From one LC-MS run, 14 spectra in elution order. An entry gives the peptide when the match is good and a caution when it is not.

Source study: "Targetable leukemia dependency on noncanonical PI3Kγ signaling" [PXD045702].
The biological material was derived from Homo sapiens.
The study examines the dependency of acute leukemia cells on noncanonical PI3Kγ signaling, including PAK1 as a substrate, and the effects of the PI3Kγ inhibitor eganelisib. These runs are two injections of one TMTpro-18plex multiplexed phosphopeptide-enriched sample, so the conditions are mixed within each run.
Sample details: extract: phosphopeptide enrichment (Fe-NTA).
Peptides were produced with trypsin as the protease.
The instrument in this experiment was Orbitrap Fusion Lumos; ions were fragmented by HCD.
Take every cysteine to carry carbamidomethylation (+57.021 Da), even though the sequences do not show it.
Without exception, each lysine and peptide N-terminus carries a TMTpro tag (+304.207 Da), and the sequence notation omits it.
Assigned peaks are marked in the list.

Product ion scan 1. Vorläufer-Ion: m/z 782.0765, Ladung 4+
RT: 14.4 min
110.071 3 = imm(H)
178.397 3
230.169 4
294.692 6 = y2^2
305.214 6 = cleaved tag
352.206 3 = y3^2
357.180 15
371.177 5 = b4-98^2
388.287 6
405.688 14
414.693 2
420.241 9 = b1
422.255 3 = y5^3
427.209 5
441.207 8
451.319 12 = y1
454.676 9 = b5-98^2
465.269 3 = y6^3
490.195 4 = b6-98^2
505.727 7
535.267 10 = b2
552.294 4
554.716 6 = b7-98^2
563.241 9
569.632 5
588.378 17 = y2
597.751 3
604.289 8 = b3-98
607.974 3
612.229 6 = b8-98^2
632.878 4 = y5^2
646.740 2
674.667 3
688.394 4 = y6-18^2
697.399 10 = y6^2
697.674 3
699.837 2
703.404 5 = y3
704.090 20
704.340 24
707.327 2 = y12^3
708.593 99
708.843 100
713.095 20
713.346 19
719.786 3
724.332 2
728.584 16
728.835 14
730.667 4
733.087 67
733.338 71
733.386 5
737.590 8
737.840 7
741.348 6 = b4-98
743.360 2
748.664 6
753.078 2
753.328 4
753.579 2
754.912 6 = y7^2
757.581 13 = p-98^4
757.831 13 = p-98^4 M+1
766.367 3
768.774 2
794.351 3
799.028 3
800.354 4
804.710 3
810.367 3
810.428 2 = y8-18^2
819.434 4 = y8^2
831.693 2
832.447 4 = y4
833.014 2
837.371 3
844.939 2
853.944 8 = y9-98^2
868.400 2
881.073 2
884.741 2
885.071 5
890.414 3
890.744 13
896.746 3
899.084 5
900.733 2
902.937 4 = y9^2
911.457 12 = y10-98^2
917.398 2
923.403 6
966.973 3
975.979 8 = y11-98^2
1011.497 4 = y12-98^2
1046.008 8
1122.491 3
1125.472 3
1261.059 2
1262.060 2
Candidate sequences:
1) DDS(+79.97)HS(+79.97)AEDS(+79.97)EDEKEDHK | 99%

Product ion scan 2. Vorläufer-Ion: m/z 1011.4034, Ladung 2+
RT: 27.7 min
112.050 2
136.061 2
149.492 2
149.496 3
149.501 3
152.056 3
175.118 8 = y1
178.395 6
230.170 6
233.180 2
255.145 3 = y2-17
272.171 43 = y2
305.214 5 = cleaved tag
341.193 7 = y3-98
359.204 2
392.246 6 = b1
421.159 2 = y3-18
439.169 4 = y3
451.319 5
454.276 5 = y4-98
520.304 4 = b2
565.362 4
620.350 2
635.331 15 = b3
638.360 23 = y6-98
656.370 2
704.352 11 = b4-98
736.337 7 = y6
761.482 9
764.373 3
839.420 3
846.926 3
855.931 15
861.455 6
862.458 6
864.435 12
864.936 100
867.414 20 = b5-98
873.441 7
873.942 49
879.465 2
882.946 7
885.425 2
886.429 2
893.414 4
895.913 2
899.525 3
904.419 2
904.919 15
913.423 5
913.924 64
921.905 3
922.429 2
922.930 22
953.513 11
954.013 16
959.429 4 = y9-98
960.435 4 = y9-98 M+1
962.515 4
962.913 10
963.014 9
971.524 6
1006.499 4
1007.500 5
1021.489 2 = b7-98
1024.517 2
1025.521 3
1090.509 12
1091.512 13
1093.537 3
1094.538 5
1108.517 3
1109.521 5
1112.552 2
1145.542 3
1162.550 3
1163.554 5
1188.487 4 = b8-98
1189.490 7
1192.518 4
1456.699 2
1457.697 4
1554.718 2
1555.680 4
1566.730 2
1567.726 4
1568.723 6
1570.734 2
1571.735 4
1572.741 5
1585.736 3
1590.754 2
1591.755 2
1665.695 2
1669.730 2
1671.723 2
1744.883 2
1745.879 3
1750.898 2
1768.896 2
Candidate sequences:
1) SQDS(+79.97)YPGS(+79.97)PSLS(+79.97)PR | 99%

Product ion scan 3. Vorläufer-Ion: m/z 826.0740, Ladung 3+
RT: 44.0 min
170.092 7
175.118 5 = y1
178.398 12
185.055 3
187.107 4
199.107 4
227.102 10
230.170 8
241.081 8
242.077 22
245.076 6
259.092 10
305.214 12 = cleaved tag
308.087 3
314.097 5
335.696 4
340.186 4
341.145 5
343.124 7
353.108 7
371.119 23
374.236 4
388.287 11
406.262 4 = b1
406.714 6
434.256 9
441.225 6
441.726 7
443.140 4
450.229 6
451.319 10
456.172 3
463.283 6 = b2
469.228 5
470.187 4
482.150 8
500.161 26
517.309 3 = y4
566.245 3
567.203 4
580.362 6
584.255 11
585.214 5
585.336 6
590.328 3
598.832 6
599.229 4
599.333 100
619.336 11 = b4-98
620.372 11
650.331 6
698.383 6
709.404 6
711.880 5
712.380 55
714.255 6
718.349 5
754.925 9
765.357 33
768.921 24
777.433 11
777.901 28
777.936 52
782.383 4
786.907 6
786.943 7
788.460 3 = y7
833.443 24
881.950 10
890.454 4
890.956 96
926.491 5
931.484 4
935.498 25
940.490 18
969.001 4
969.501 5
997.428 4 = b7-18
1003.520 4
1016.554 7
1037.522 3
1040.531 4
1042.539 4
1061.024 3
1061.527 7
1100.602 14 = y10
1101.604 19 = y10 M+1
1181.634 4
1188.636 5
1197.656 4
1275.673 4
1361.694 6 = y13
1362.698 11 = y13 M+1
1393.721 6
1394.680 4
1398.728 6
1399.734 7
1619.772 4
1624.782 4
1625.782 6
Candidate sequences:
1) TGSS(+79.97)PNSVSSSPTNSAITQLR via the M+1 peak | 55%
2) TGS(+79.97)SPNSVSSSPTNSAITQLR via the M+1 peak | 10%

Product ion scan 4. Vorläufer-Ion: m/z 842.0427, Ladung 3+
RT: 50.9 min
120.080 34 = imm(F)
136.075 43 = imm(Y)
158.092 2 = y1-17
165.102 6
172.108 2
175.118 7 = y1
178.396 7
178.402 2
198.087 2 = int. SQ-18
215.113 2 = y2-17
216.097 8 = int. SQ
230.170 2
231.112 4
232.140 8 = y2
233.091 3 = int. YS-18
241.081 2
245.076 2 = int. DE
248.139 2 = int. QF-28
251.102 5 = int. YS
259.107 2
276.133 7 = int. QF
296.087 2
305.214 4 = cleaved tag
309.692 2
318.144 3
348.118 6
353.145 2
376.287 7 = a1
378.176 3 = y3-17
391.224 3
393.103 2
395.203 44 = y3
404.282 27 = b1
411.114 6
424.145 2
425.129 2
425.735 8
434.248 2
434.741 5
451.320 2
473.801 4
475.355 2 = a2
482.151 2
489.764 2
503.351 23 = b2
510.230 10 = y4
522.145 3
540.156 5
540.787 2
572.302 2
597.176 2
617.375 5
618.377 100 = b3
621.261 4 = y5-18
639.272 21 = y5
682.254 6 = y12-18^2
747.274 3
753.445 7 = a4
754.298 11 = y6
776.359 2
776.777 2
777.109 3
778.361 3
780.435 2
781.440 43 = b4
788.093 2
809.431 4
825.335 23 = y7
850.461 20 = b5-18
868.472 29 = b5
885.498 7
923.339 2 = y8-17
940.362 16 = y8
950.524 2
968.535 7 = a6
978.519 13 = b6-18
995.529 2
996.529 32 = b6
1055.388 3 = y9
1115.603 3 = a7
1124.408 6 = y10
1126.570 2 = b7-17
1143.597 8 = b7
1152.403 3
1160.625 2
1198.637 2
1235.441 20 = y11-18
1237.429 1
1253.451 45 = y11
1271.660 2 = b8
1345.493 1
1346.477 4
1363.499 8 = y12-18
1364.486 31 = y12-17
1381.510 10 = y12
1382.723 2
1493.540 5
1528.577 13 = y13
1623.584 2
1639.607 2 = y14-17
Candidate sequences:
1) VVDYSQFQES(-18.01)DDADEDYGR | 90%

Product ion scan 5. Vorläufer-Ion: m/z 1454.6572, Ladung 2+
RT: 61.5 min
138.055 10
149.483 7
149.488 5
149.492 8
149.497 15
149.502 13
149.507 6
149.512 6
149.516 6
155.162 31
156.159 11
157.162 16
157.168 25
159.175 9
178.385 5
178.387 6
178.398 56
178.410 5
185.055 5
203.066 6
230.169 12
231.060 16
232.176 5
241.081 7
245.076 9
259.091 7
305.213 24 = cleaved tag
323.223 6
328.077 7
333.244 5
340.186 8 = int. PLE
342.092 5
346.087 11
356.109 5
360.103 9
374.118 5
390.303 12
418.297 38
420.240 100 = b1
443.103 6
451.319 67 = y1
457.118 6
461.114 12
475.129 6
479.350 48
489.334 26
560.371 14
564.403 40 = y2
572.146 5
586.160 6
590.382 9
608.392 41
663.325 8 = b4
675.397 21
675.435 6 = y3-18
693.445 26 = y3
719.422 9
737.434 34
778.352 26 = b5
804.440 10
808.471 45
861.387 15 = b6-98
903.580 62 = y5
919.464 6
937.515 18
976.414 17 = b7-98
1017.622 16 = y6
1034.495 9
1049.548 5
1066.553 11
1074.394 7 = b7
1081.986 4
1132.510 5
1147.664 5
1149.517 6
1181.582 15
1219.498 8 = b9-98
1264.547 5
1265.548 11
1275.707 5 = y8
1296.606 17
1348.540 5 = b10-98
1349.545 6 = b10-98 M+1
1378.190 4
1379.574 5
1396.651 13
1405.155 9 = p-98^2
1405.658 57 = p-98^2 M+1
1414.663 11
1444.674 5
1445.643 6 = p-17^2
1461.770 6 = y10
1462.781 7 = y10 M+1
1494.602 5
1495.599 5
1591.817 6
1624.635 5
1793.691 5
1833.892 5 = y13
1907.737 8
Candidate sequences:
1) N(+0.98)GGEDT(+79.97)DNEEGEEENPLEIK via the M+1 peak | 90%

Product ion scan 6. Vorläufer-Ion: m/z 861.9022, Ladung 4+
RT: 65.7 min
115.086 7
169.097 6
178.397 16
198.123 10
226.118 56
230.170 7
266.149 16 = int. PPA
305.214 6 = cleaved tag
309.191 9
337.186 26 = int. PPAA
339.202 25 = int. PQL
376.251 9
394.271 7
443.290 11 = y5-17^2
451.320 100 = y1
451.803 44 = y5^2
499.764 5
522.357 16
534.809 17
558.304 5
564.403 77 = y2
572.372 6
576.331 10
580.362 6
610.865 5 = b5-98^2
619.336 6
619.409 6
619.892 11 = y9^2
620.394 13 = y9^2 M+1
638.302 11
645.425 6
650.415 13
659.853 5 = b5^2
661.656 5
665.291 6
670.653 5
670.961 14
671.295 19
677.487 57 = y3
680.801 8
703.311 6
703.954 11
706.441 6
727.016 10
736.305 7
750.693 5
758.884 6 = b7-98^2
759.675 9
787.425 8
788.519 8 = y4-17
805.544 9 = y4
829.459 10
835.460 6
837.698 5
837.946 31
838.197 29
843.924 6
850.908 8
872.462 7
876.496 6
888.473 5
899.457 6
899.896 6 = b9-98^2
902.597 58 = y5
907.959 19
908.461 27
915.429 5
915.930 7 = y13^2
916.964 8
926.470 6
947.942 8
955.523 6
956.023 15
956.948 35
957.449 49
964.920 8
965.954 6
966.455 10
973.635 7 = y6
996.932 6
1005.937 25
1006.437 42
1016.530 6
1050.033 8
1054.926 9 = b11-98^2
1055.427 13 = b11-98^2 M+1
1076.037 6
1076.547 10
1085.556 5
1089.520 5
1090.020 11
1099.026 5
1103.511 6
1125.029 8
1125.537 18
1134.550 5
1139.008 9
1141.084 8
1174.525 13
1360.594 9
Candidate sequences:
1) KRES(+79.97)ES(+79.97)ES(+79.97)DET(+79.97)PPAAPQLIK | 90%

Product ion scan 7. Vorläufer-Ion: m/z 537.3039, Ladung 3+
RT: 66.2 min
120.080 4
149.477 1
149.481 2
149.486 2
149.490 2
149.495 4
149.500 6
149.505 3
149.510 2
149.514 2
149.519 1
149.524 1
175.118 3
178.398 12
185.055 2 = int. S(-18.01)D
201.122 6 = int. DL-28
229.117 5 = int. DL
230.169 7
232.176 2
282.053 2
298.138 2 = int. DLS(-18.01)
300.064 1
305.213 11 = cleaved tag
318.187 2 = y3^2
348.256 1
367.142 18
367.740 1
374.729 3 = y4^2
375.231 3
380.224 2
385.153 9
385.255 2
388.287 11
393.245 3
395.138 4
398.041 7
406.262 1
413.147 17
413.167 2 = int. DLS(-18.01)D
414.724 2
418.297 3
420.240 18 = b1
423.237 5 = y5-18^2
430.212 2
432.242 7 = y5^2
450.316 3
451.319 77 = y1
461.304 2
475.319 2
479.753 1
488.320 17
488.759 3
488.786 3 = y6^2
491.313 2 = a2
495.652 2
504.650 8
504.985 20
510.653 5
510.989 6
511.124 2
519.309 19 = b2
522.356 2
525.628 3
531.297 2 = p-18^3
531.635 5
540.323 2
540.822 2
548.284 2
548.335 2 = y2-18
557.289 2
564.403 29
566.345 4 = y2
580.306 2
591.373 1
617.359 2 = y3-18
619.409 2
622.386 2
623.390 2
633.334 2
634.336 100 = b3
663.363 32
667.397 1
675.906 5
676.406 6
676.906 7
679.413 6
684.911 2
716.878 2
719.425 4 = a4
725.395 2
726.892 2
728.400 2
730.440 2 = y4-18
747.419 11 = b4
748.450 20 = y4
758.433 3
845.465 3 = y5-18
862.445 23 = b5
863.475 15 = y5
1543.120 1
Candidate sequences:
1) DVDLDLS(-18.01)DK | 90%

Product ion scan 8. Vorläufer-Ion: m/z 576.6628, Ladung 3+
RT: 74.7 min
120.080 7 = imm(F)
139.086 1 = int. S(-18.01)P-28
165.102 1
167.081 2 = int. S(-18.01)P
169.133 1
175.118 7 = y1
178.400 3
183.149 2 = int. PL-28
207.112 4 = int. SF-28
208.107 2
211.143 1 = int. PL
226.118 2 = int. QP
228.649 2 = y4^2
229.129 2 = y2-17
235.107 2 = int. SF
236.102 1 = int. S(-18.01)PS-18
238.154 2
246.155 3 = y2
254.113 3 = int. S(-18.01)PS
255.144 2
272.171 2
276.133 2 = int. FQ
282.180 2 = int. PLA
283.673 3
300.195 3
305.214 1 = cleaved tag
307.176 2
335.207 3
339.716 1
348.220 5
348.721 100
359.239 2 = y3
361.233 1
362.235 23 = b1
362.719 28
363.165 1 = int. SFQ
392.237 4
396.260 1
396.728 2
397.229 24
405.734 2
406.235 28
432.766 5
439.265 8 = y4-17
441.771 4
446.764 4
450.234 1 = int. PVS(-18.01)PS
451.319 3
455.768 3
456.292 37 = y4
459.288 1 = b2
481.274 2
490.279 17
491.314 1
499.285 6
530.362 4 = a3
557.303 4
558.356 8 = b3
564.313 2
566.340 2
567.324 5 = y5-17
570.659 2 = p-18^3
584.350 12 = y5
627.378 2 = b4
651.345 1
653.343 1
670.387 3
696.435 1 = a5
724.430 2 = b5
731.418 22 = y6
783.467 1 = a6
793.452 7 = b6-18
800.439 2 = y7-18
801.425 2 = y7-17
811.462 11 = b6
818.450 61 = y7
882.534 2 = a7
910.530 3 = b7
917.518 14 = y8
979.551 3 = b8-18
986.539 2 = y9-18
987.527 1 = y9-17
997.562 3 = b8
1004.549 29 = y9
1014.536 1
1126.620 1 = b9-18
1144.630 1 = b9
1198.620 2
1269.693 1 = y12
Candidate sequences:
1) GPVS(-18.01)PSVSFQPLAR | 85%

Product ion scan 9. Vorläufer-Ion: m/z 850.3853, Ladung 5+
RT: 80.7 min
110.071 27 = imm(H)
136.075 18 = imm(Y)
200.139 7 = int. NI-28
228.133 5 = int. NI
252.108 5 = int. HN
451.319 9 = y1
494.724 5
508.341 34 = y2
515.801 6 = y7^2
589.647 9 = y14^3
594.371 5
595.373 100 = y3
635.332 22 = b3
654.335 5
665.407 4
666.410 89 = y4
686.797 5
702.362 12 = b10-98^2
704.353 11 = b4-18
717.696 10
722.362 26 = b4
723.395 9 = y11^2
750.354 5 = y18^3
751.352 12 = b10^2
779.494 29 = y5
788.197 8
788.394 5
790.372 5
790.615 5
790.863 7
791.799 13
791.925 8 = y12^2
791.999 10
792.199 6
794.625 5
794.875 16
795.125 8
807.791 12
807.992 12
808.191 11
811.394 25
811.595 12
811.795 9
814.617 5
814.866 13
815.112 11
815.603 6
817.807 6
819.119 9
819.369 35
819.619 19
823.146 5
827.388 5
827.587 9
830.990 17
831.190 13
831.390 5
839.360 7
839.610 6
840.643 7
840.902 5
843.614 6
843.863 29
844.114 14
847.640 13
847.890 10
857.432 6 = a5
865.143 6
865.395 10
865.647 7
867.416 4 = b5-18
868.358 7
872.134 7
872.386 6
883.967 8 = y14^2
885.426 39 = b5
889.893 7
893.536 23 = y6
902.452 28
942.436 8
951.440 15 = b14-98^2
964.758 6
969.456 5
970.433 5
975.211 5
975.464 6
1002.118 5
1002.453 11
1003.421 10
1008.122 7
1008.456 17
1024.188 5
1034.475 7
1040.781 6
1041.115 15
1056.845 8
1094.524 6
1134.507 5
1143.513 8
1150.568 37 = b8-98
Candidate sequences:
1) SQDSYPVS(+79.97)PRPFSS(+79.97)PSMS(+79.97)PSHGMNIHNLASGK | 70%
2) SQDSYPVS(+79.97)PRPFSS(+79.97)PS(+79.97)MSPSHGMNIHNLASGK | 10%
3) SQDSYPVS(+79.97)PRPFS(+79.97)SPSMS(+79.97)PSHGMNIHNLASGK | 10%

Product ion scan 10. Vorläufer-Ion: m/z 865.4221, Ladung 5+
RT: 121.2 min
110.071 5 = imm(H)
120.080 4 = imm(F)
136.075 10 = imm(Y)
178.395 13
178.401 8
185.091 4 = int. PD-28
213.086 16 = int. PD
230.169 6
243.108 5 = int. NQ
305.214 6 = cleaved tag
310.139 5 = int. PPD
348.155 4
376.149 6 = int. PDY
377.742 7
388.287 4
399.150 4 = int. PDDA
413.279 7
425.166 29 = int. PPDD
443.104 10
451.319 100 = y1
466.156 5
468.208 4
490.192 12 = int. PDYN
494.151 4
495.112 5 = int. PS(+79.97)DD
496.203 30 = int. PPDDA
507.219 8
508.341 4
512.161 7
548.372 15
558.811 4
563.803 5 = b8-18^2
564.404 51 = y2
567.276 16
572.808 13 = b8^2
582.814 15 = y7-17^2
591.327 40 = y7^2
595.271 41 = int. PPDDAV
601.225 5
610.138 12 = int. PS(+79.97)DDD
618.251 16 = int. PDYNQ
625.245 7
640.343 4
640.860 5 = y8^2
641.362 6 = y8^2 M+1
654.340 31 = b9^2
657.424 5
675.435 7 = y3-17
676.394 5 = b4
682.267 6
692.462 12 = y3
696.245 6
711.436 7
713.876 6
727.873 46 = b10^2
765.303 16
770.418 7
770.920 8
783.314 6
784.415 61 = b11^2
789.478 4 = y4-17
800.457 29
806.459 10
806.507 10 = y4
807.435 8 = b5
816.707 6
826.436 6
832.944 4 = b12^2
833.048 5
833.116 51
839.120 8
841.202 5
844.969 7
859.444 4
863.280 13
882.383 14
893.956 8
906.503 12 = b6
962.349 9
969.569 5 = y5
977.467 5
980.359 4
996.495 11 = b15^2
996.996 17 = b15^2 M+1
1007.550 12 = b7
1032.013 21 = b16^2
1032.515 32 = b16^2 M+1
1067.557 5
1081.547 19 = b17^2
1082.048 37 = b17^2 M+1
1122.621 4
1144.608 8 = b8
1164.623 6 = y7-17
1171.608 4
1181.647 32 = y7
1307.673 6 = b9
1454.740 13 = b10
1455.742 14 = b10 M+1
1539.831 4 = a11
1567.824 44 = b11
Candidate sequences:
1) GTNVMVTHYFLPPDDAVPS(+79.97)DDDLGTVPDYNQLK via the M+1 peak | 80%
2) GTNVMVTHYFLPPDDAVPSDDDLGT(+79.97)VPDYNQLK via the M+1 peak | 15%

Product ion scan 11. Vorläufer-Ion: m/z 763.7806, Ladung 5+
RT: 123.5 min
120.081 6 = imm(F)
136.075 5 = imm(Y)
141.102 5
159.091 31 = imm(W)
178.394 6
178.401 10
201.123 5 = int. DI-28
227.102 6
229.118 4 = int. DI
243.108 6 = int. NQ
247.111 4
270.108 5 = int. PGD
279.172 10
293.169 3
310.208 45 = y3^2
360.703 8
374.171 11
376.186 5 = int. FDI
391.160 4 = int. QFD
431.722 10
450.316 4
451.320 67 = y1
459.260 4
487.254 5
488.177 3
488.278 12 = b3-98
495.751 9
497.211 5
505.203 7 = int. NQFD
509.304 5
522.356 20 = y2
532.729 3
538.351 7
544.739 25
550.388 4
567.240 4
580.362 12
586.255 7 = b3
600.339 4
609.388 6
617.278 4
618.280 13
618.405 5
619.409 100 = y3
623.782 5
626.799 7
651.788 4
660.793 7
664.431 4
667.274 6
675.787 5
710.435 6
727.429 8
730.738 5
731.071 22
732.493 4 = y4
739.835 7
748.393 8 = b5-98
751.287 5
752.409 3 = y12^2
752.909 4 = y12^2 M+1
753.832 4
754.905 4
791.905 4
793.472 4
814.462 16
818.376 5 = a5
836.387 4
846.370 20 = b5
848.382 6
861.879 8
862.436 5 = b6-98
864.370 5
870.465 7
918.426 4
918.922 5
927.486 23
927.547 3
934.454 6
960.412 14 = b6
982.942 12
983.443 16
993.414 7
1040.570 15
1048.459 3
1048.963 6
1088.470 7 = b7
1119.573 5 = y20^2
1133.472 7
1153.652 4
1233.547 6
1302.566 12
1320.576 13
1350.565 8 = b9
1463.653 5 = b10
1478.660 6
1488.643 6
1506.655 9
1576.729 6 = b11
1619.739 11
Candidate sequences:
1) GGS(+79.97)PYNQFDIIPGDTLGGHTGPAGDSWLPAK via the M+1 peak | 90%

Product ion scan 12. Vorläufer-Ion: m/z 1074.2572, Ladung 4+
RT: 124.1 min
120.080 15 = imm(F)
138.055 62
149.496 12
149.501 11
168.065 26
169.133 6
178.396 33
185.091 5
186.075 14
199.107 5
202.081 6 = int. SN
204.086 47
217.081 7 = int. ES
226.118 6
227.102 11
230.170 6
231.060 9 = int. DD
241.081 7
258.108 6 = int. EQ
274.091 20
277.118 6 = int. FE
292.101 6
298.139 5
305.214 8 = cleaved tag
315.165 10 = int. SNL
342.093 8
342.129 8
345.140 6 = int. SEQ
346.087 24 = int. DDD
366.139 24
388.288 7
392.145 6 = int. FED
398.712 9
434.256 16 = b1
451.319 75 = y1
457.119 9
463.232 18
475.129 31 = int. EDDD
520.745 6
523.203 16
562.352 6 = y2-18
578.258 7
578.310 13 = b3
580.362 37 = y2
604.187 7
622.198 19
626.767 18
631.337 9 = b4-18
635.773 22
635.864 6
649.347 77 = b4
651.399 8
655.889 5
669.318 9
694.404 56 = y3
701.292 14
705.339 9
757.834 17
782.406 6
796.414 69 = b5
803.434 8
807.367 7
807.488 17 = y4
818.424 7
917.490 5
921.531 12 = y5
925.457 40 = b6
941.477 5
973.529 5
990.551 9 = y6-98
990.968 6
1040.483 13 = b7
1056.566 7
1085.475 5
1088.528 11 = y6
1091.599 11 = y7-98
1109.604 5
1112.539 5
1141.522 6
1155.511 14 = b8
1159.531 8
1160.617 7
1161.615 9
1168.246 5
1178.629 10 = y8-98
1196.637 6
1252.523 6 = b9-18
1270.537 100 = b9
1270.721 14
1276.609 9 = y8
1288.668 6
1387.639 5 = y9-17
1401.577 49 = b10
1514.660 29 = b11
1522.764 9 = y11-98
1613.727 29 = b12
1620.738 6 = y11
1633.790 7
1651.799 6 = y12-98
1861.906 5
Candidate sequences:
1) EGSAFEDDDMLVSTTTSNLLLESEQSTS(+79.97)NLNEK via the M+1 peak | 85%
2) EGSAFEDDDMLVSTTTSN(+0.98)LLLESEQSTS(+79.97)NLNEK | 10%

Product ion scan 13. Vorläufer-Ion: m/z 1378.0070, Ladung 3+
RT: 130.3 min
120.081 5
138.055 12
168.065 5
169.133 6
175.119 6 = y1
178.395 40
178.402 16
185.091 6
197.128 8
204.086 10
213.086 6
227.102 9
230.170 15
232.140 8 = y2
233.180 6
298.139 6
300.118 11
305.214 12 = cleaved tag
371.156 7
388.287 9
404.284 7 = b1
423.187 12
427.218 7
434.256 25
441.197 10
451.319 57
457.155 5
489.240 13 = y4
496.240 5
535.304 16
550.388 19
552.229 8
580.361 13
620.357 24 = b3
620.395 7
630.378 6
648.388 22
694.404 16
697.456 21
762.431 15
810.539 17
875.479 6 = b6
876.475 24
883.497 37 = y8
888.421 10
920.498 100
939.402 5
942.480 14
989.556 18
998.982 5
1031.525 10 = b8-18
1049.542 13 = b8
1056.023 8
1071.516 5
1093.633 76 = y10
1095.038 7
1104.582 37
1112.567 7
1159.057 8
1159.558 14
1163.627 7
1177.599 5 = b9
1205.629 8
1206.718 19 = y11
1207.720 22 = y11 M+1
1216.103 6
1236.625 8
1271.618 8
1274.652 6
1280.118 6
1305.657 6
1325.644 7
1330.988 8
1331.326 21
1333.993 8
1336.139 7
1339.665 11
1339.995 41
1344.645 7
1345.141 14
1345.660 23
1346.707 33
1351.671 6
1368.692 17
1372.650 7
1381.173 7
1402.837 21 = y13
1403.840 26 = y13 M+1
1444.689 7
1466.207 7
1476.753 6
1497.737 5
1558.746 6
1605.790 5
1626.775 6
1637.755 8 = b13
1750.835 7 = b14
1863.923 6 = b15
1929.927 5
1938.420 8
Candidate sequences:
1) VSEPGTSSQQ(+0.98)SDEILS(+79.97)ESPSPSDPVLPLPALIQEGR | 25%
2) VSEPGTSSQQSDEILSES(+79.97)PSPSDPVLPLPALIQEGR via the M+1 peak | 20%
3) VSEPGTSSQQSDEILSESPS(+79.97)PSDPVLPLPALIQEGR via the M+1 peak | 20%
4) VSEPGTSSQQS(+79.97)DEILSESPSPSDPVLPLPALIQEGR via the M+1 peak | 5%

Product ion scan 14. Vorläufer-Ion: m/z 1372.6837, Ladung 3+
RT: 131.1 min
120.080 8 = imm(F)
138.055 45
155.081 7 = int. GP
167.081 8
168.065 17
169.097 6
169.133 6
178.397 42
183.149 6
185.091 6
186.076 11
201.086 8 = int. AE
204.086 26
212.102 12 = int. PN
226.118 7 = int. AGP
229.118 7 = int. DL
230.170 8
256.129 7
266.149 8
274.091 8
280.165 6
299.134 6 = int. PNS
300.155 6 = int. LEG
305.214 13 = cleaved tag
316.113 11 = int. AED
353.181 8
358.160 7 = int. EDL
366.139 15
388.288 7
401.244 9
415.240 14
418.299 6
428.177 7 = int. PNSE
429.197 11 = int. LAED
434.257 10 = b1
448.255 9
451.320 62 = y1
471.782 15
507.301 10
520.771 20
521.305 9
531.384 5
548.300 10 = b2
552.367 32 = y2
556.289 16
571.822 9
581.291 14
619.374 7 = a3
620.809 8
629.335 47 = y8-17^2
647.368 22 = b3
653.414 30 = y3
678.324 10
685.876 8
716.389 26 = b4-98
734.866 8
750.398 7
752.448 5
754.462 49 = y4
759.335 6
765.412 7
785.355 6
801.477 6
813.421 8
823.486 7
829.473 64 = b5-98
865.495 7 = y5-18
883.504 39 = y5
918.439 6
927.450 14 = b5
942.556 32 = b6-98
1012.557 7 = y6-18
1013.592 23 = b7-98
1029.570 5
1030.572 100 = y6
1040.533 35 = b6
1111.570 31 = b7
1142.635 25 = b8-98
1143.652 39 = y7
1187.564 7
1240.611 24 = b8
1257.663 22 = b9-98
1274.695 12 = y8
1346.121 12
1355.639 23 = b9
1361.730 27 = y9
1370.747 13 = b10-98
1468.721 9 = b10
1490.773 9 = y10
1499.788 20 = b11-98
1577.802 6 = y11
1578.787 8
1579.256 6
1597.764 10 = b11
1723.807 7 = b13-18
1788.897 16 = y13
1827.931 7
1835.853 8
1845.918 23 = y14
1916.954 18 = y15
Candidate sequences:
1) ENVS(+79.97)ILAEDLEGSLASSVAGPNSESMIFETTTK via the M+1 peak | 99%